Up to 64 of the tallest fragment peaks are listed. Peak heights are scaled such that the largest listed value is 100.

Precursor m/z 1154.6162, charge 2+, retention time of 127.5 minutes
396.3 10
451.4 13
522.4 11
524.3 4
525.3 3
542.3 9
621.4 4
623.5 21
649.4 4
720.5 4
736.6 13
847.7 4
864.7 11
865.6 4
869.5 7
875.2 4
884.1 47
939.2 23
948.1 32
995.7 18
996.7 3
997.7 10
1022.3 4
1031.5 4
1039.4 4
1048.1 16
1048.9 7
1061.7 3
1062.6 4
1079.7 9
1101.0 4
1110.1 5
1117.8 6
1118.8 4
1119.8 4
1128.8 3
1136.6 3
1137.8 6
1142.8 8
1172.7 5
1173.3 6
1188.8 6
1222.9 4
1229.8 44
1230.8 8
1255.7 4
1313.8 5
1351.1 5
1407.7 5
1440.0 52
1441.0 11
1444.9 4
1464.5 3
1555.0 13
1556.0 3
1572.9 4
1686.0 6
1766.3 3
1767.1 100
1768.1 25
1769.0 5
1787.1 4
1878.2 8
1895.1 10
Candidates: {"NVTVQPDDPISFMQLTAK[TMTpro]": "99%"}
Formula: C96[13C]7H167N23[15N]2O32S
Calculated monoisotopic mass: 2307.2105 Da
Backbone bonds with an ion: 14 of 17
Taxon: Homo sapiens
Order not shown by the fragments: N1-V2, P6-D7, P9-I10
Annotation:
396.3 10 b(4)-H2O
451.4 13 y(1)
522.4 11 y(2)
524.3 4 b(5)-H2O
525.3 3 ?
542.3 9 b(5)
621.4 4 b(6)-H2O
623.5 21 y(3)
649.4 4 ?
720.5 4 y(10)++
736.6 13 y(4)
847.7 4 y(5)-NH3
864.7 11 y(5)
865.6 4 y(5) isotope
869.5 7 b(8)
875.2 4 y(13)-H2O++
884.1 47 y(13)++
939.2 23 y(14)-H2O++
948.1 32 y(14)++
995.7 18 y(6)
996.7 3 y(6) isotope
997.7 10 y(15)++
1022.3 4 ?
1031.5 4 ?
1039.4 4 ?
1048.1 16 y(16)++
1048.9 7 ?
1061.7 3 b(10)-H2O
1062.6 4 b(10)-NH3
1079.7 9 b(10)
1101.0 4 ?
1110.1 5 ?
1117.8 6 ?
1118.8 4 ?
1119.8 4 ?
1128.8 3 ?
1136.6 3 ?
1137.8 6 ?
1142.8 8 y(7)
1172.7 5 ?
1173.3 6 ?
1188.8 6 ?
1222.9 4 ?
1229.8 44 y(8)
1230.8 8 y(8) isotope
1255.7 4 ?
1313.8 5 b(12)
1351.1 5 ?
1407.7 5 ?
1440.0 52 y(10)
1441.0 11 y(10) isotope
1444.9 4 b(13)
1464.5 3 ?
1555.0 13 y(11)
1556.0 3 ?
1572.9 4 b(14)
1686.0 6 b(15)
1766.3 3 ?
1767.1 100 y(13)
1768.1 25 y(13) isotope
1769.0 5 ?
1787.1 4 b(16)
1878.2 8 ?
1895.1 10 y(14)

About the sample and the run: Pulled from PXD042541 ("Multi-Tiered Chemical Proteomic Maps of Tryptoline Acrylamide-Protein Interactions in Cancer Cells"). Species sampled: Homo sapiens. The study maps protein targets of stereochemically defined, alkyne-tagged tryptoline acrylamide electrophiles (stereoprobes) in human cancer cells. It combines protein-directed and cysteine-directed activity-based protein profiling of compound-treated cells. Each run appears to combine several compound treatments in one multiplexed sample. Conditions of this sample: strain: Ramos; material: cells. The digestion used trypsin. The technique used to fragment the peptides was CID. Expect fragment mass errors of up to 0.5 m/z.